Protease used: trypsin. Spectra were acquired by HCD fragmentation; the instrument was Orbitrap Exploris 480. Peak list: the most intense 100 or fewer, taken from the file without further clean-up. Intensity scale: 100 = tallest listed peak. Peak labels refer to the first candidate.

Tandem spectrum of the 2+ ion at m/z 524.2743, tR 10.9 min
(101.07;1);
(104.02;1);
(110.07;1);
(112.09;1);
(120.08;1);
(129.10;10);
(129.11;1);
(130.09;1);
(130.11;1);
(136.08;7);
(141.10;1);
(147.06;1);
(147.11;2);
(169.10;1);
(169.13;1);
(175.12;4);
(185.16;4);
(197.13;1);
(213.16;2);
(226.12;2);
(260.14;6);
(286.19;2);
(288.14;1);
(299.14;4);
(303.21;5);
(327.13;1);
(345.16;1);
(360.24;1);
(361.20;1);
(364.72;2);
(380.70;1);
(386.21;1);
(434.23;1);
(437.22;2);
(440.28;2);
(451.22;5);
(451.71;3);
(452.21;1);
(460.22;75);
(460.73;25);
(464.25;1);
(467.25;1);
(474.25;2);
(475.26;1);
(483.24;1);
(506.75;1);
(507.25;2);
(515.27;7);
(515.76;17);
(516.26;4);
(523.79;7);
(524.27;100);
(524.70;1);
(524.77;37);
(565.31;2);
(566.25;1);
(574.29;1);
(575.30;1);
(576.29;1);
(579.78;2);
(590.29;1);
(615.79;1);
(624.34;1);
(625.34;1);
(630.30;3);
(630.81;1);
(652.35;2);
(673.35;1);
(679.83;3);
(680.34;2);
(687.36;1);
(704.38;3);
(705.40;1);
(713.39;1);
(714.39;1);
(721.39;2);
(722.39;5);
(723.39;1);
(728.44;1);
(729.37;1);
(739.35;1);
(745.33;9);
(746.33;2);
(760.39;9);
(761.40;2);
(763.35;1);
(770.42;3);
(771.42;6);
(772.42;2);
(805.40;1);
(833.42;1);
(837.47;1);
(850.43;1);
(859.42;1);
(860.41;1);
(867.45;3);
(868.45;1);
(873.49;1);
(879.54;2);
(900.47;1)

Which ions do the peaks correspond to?
524.27 = precursor^2, 524.77 = precursor^2 13C, 515.76 = precursor-17^2, 129.10 = y1-18, 745.33 = b5, 136.08 = immonium Y, 515.27 = precursor-18^2, 303.21 = y2, 451.22 = b6^2, 516.26 = precursor-17^2 13C, 299.14 = a2, 630.30 = b4, 704.38 = y5-17, 867.45 = y6-17, 746.33 = b5 13C, 565.31 = y4, 147.11 = y1, 286.19 = y2-17, 130.09 = y1-17, 130.11 = y1-18 13C, 434.23 = y6-17^2, 483.24 = b3, 112.09 = immonium R-17, 327.13 = b2, 868.45 = y6-17 13C, 129.11 = immonium R, 361.20 = y5^2, 120.08 = immonium F

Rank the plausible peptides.
YYRFDRK
Certainty: firm, 99%
Not ruled out: none

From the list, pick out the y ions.
y1, y2, y4 and y5.